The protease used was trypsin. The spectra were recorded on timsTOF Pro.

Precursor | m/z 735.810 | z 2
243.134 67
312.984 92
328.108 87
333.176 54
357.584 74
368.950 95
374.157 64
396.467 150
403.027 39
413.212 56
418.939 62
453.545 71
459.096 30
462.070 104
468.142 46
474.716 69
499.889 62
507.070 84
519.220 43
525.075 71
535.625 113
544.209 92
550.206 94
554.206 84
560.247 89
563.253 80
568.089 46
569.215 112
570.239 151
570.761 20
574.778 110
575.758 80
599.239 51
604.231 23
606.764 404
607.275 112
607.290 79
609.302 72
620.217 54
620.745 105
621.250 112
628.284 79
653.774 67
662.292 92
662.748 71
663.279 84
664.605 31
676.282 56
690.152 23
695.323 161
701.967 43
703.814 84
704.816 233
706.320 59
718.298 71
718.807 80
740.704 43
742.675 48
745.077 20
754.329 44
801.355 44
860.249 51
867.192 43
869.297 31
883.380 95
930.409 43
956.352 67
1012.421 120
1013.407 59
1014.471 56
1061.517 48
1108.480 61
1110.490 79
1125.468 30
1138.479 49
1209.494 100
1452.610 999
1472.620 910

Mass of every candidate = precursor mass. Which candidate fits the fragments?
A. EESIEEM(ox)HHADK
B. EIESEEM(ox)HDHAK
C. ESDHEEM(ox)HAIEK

A, peptide EESIEEM(ox)HHADK. Matched b and y ions stand at 9 for A, 6 for B and 1 for C.

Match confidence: very strong
Ions assigned:
606.764 → y10++
570.239 → b5-H2O
1012.421 → y8
1209.494 → b10
883.380 → y7
662.292 → y11-H2O++
328.108 → b3-H2O
703.814 → precursor-CH4SO++
563.253 → y9++
607.290 → y5
662.748 → b11++
1108.480 → y9-NH3
333.176 → y3
754.329 → y6